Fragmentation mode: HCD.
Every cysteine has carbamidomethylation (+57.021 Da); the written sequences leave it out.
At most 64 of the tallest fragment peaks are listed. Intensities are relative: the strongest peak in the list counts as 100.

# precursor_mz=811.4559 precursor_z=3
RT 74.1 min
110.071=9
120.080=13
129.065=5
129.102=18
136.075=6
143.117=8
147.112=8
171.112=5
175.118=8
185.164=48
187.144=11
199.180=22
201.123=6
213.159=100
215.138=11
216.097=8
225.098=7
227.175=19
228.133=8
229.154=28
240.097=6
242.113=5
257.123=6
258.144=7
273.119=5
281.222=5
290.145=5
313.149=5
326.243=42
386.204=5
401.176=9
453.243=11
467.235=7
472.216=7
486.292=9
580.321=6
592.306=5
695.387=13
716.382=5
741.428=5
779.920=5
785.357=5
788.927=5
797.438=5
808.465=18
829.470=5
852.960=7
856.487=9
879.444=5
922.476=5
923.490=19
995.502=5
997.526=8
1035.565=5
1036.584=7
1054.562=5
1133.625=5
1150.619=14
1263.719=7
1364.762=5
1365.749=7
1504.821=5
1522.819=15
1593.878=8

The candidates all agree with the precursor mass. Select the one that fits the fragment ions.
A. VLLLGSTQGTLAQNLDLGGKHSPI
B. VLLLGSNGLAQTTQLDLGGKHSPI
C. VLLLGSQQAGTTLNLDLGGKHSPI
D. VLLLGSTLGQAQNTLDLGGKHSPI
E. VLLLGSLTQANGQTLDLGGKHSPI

C. Matching the b and y ions to the spectrum gives 10 for A, 9 for B, 15 for C, 9 for D and 9 for E.

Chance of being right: 99%
Fragment annotation: 110.07: H immonium, 129.07: internal-AG, 143.12: internal-LG-CO, 171.11: internal-LG, 185.16: a2, 187.14: internal-TL-CO, 199.18: internal-LL-CO, 213.16: b2, 215.14: internal-TL, 216.10: internal-SQ, 225.10: internal-HS, 227.18: internal-LL, 228.13: internal-LN, 229.15: y2, 257.12: internal-QQ, 258.14: internal-LGS, 273.12: internal-GSQ, 326.24: b3, 386.20: internal-LGSQ, 401.18: internal-GSQQ, 453.24: y4, 695.39: y7, 788.93: y16-NH3^2, 797.44: y16^2, 808.47: y8, 852.96: y17-NH3^2, 923.49: y9, 997.53: y20^2, 1036.58: y10, 1150.62: y11, 1263.72: y12, 1364.76: y13, 1504.82: y15-H2O, 1522.82: y15, 1593.88: y16